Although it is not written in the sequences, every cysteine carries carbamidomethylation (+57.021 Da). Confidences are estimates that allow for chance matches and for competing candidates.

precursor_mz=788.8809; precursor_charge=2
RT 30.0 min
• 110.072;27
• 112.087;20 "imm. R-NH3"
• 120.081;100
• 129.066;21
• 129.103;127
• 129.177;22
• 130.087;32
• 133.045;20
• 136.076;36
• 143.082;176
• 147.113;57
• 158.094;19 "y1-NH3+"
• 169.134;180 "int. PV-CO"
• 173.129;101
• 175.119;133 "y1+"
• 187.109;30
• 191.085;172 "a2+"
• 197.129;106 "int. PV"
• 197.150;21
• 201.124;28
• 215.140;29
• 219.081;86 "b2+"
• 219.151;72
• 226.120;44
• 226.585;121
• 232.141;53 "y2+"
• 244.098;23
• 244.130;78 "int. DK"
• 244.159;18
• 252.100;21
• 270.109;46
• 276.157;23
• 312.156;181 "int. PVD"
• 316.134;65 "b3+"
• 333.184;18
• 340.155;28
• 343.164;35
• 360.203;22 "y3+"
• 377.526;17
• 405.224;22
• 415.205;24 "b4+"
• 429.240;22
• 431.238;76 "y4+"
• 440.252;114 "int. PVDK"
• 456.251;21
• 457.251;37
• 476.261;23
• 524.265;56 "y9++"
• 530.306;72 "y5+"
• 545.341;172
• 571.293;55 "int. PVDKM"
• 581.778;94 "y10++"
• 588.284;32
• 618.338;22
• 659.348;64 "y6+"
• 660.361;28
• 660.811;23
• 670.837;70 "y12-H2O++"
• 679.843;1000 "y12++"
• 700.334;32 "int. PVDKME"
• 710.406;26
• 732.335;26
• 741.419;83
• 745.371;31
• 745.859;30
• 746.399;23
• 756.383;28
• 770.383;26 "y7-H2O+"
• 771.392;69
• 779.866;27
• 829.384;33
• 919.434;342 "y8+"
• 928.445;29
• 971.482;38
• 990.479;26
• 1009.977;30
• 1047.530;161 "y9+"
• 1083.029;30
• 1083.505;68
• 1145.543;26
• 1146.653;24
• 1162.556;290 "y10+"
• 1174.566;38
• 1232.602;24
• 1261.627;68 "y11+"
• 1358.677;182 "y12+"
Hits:
- SMPVDKMEEVAQGR (prob. 0.99)
Bond coverage: 11 of 13
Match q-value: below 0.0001
Source protein: Serine protease SPPA, chloroplastic (SPPA, Q9C9C0)
Position in protein: 550-563

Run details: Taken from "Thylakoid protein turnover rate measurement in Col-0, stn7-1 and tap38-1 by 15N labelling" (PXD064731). Taxon: Arabidopsis thaliana. Sample conditions: strain: Col-0; genotype: wild type; treatment: 15N metabolic labelling. Proteolysis: trypsin. Instrument and fragmentation method: Orbitrap Exploris 240, HCD.